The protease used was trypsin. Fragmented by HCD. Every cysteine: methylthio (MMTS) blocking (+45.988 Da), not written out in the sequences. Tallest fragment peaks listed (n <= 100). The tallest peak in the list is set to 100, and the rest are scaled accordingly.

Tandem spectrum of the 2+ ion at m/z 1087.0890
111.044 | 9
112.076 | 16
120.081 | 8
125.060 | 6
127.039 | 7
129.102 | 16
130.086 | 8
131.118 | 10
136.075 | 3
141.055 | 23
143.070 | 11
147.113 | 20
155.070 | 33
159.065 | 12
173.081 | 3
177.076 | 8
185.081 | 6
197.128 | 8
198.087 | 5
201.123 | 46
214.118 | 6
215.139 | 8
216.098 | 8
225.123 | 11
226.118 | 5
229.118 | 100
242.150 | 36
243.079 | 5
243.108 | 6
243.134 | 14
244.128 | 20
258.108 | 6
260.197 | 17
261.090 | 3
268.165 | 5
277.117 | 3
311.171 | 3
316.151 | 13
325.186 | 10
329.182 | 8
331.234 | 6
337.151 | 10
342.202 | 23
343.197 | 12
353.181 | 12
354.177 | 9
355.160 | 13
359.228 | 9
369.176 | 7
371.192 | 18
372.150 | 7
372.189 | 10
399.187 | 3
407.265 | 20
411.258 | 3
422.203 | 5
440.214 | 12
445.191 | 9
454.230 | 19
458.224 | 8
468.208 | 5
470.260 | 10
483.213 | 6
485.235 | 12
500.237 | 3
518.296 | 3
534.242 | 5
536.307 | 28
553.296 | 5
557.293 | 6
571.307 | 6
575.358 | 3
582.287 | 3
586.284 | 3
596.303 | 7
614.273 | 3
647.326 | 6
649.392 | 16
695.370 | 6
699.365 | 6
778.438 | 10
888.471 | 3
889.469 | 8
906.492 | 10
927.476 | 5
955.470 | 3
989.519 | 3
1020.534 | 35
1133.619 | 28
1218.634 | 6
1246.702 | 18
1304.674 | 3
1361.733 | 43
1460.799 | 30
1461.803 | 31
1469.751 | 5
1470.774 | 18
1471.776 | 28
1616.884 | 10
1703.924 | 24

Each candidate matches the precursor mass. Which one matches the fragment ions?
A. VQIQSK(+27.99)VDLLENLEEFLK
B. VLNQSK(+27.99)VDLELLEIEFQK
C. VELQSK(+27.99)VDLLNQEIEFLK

C

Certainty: good
Fragment ions:
229.118  b2+
201.123  a2+
1361.733  y11+
242.150  int. LQ
1020.534  y8+
1461.803  y12+ 13C
1460.799  y12+
536.307  y4+
1133.619  y9+
1703.924  y14+
342.202  b3+
407.265  y3+
244.128  int. SK(+27.99)
147.113  y1+
1246.702  y10+
371.192  int. ELQ
260.197  y2+
649.392  y5+
129.102  y1-H2O+
243.134  int. EL
353.181  int. ELQ-H2O
343.197  int. SK(+27.99)V
485.235  int. LNQE
225.123  int. EL-H2O
1616.884  y13+
372.189  int. QSK(+27.99)
470.260  b4+
778.438  y6+
906.492  y7+
325.186  int. SK(+27.99)V-H2O
354.177  int. QSK(+27.99)-H2O
215.139  int. EL-CO
889.469  y7-NH3+
120.081  imm(F)
216.098  int. QS
329.182  int. LQS
130.086  y1-NH3+
458.224  int. ELQS
372.150  int. NQE
557.293  b5+
258.108  int. QE
695.370  b6-H2O+
243.108  int. NQ
198.087  int. QS-H2O
927.476  b8+
226.118  int. SK(+27.99)-H2O
518.296  y4-H2O+
311.171  int. LQS-H2O
500.237  int. QEIE
277.117  int. EF